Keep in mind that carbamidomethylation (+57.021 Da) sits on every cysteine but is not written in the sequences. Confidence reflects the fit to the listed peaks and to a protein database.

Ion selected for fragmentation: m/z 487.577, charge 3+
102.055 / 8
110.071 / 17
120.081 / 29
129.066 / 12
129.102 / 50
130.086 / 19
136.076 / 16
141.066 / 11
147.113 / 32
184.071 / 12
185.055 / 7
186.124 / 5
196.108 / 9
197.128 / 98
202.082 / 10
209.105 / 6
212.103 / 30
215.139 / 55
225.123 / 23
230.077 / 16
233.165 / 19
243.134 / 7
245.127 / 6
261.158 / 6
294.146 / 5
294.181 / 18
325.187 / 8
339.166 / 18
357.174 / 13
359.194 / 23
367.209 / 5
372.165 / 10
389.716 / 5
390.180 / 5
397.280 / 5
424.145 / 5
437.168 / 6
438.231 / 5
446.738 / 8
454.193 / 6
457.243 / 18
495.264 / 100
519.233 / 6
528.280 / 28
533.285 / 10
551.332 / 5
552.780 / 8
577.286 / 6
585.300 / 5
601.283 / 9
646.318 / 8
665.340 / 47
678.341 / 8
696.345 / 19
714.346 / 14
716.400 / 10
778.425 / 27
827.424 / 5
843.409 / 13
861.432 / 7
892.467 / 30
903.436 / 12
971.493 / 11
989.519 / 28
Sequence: ELNDPNIHAYFK (confidence 99%)
Modified residues: none
Calculated mass: 1459.7096 Da
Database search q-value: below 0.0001
Organism: Sordaria macrospora
Residues whose order the peaks leave open: E1-L2
Peak assignments:
  102.055 a1
  110.071 imm H
  120.081 imm F
  129.102 y1-H2O
  130.086 y1-NH3
  136.076 imm Y
  147.113 y1
  202.082 internal ND-CO
  209.105 internal HA
  212.103 internal PN
  215.139 a2
  225.123 b2-H2O
  230.077 internal ND
  243.134 b2
  294.181 y2
  325.187 internal PNI
  339.166 b3-H2O
  357.174 b3
  372.165 internal HAY
  389.716 y6²⁺
  446.738 y7²⁺
  454.193 b4-H2O
  457.243 y3
  495.264 y8²⁺
  519.233 internal HAYF
  528.280 y4
  533.285 internal PNIHA
  552.780 y9²⁺
  601.283 y10-NH3²⁺
  665.340 y5
  696.345 internal PNIHAY
  778.425 y6
  892.467 y7
  989.519 y8
Likely interfering peptide: FIEFYQK, 2+, precursor 487.75. Ions: b2 261.158, y3 438.231, y4 585.300, y5 714.346, y6 827.424

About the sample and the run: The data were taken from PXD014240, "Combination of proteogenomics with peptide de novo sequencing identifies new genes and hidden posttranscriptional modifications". Sampled organism(s): Sordaria macrospora. Sample details: strain: R19027 (wild type); genotype: wild type; genome: PRJNA391581; material: mycelium; time: 7 days; medium: BMM liquid medium; method: trypsin digestion, pH 8. The digestion used trypsin.